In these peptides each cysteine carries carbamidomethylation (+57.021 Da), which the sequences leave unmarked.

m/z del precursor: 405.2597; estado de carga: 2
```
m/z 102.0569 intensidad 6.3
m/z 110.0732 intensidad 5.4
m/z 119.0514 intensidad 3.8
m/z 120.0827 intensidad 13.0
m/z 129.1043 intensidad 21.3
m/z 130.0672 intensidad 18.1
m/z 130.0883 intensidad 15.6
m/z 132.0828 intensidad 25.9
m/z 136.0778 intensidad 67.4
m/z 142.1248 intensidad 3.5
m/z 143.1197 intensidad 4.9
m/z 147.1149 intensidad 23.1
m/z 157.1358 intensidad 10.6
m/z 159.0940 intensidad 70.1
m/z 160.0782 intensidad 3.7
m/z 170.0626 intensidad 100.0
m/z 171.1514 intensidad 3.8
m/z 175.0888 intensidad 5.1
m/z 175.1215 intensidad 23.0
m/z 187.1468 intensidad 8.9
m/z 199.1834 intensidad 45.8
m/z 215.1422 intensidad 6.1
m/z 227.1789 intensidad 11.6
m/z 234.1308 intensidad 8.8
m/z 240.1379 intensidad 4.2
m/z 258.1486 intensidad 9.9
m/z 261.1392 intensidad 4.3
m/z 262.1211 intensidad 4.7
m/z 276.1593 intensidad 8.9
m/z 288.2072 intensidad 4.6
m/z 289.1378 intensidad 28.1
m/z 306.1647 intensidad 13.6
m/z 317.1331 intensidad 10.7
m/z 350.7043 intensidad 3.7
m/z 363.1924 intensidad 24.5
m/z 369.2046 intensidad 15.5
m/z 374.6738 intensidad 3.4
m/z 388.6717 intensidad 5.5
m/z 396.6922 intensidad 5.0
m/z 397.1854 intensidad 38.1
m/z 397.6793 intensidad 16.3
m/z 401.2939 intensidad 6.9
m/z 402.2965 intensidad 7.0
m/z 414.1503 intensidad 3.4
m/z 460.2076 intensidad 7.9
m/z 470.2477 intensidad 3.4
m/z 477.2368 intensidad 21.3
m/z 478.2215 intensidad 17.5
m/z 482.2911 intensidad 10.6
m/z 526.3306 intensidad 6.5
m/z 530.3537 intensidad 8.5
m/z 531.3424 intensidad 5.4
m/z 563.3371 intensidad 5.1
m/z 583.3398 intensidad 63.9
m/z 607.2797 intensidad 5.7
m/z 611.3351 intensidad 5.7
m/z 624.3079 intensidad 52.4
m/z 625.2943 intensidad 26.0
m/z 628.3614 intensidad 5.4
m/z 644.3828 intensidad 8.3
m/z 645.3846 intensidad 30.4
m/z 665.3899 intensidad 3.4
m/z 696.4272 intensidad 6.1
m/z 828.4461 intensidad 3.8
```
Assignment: LITIGHR
ID confidence: very strong
Modifications: none | Formula: C36H64N12O9 | Theoretical neutral mass: 808.4919 Da | Error: +15.9 ppm | Bonds covered: 5 of 6 | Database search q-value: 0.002 | Precursor neutral mass: 808.505 Da | Cleavage: one end was not made by the enzyme | Order not shown by the fragments: G5-H6
Identified fragments:
```
m/z 102.0569 intensidad 6.3 ?
m/z 110.0732 intensidad 5.4 imm. H
m/z 119.0514 intensidad 3.8 ?
m/z 120.0827 intensidad 13.0 ?
m/z 129.1043 intensidad 21.3 ?
m/z 130.0672 intensidad 18.1 ?
m/z 130.0883 intensidad 15.6 ?
m/z 132.0828 intensidad 25.9 ?
m/z 136.0778 intensidad 67.4 ?
m/z 142.1248 intensidad 3.5 ?
m/z 143.1197 intensidad 4.9 ?
m/z 147.1149 intensidad 23.1 ?
m/z 157.1358 intensidad 10.6 ?
m/z 159.0940 intensidad 70.1 ?
m/z 160.0782 intensidad 3.7 ?
m/z 170.0626 intensidad 100.0 ?
m/z 171.1514 intensidad 3.8 ?
m/z 175.0888 intensidad 5.1 ?
m/z 175.1215 intensidad 23.0 y1+
m/z 187.1468 intensidad 8.9 ?
m/z 199.1834 intensidad 45.8 a2+
m/z 215.1422 intensidad 6.1 ?
m/z 227.1789 intensidad 11.6 b2+
m/z 234.1308 intensidad 8.8 ?
m/z 240.1379 intensidad 4.2 ?
m/z 258.1486 intensidad 9.9 ?
m/z 261.1392 intensidad 4.3 ?
m/z 262.1211 intensidad 4.7 ?
m/z 276.1593 intensidad 8.9 ?
m/z 288.2072 intensidad 4.6 ?
m/z 289.1378 intensidad 28.1 ?
m/z 306.1647 intensidad 13.6 ?
m/z 317.1331 intensidad 10.7 ?
m/z 350.7043 intensidad 3.7 ?
m/z 363.1924 intensidad 24.5 ?
m/z 369.2046 intensidad 15.5 y3+
m/z 374.6738 intensidad 3.4 ?
m/z 388.6717 intensidad 5.5 ?
m/z 396.6922 intensidad 5.0 ?
m/z 397.1854 intensidad 38.1 ?
m/z 397.6793 intensidad 16.3 ?
m/z 401.2939 intensidad 6.9 ?
m/z 402.2965 intensidad 7.0 ?
m/z 414.1503 intensidad 3.4 ?
m/z 460.2076 intensidad 7.9 ?
m/z 470.2477 intensidad 3.4 ?
m/z 477.2368 intensidad 21.3 ?
m/z 478.2215 intensidad 17.5 ?
m/z 482.2911 intensidad 10.6 y4+
m/z 526.3306 intensidad 6.5 ?
m/z 530.3537 intensidad 8.5 ?
m/z 531.3424 intensidad 5.4 ?
m/z 563.3371 intensidad 5.1 ?
m/z 583.3398 intensidad 63.9 y5+
m/z 607.2797 intensidad 5.7 ?
m/z 611.3351 intensidad 5.7 ?
m/z 624.3079 intensidad 52.4 ?
m/z 625.2943 intensidad 26.0 ?
m/z 628.3614 intensidad 5.4 ?
m/z 644.3828 intensidad 8.3 ?
m/z 645.3846 intensidad 30.4 ?
m/z 665.3899 intensidad 3.4 ?
m/z 696.4272 intensidad 6.1 y6+
m/z 828.4461 intensidad 3.8 ?
```

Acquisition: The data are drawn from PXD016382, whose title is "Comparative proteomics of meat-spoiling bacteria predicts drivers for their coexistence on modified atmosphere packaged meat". Experimental condition: material: bacterial cells; medium: meat simulation medium; time: exponential growth phase. Protein cleavage by trypsin. The mass spectrometer used was Q Exactive HF-X, with HCD as the fragmentation method.